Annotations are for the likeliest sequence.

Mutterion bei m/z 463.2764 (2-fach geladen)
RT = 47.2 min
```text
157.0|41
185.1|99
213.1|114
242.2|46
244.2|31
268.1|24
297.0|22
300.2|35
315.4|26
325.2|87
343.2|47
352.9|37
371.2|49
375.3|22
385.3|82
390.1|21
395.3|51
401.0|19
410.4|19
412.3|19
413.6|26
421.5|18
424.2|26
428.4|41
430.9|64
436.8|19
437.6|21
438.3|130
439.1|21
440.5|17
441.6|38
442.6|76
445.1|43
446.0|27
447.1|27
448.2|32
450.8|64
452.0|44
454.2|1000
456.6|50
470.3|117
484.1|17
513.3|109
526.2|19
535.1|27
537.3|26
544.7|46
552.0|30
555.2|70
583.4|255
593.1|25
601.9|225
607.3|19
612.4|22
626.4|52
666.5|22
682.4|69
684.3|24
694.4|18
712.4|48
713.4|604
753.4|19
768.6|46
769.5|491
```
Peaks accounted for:
242.2  y2
371.2  y3
470.3  y4
583.4  y5
682.4  y6
769.5  y7
385.3  y7^2+
157.0  b2
244.2  b3
343.2  b4
684.3  b7
325.2  b4-18
438.3  b5-18
537.3  b6-18
753.4  b8-18
454.2  precursor-18^2+
Possible peptides:
1. GVSVLVESK[+8.0142]: 99%
Modifications: a heavy SILAC label on K9 | Theoretical neutral mass: 924.5371 Da | Error: +1.2 ppm | Protein match: Pur operon repressor (purR, A0A0H3KB19) | Position in protein: 228-236 | Precursor neutral mass: 924.538 Da

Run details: The sample originates from Staphylococcus aureus subsp. aureus str. Newman. Protease used: trypsin. Ion dissociation was performed by CID. The fragment scans are low resolution (about ±0.5 m/z).